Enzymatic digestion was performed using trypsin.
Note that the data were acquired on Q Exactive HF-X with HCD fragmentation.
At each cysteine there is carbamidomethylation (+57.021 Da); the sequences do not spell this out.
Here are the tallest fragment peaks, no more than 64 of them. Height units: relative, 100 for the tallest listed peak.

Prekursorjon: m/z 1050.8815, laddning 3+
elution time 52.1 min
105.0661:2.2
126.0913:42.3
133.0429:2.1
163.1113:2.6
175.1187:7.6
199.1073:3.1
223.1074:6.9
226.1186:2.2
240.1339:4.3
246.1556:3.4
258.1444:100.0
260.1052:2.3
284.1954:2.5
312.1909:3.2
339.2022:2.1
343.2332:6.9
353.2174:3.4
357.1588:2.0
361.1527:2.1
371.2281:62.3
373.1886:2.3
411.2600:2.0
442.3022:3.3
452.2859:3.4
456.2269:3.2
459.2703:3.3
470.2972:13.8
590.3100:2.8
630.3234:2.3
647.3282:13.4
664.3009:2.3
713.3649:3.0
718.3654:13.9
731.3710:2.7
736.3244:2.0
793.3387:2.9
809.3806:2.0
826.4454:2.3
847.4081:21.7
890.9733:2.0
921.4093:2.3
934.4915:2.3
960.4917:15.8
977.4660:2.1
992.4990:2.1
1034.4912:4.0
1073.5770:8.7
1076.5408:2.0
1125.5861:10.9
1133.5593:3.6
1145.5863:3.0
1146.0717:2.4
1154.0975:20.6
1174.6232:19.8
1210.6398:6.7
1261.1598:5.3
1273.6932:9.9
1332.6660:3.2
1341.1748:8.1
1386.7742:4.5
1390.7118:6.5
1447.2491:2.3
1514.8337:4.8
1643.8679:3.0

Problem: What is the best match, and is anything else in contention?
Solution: SK[+42.0106]IVCTLGPAVDSHEQLVTLIEAGMNVAR 0.99

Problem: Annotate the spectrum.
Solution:
126.0913  imm. K(ac)-NH3
133.0429  imm. C(cam)
175.1187  y1+
226.1186  GPA internal
240.1339  b2-H2O+
246.1556  y2+
258.1444  b2+
260.1052  VC internal
284.1954  K[+42.0106]I internal
339.2022  LGPA internal
343.2332  a3+
353.2174  b3-H2O+
361.1527  VCT internal
371.2281  b3+
373.1886  IVC internal
442.3022  a4+
452.2859  b4-H2O+
459.2703  y4+
470.2972  b4+
590.3100  y5+
630.3234  b5+
647.3282  y6+
713.3649  b6-H2O+
718.3654  y7+
731.3710  b6+
826.4454  b7-H2O+
847.4081  y8+
890.9733  y16++
934.4915  y17++
960.4917  y9+
1073.5770  y10+
1125.5861  y21++
1145.5863  y22-NH3++
1154.0975  y22++
1174.6232  y11+
1210.6398  y23++
1261.1598  y24++
1273.6932  y12+
1332.6660  y25-NH3++
1341.1748  y25++
1386.7742  y13+
1390.7118  y26++
1447.2491  y27++
1514.8337  y14+
1643.8679  y15+

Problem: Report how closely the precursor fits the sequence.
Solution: The m/z calculates to 1050.8810, so the error is +0.4 ppm.

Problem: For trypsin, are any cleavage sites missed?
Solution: None were missed.

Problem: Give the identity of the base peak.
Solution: The ion at m/z 258.1444 is b2+, corresponding to the first 2 residues (SK), charge 1+.

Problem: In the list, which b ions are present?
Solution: b2, b3, b4, b5 and b6.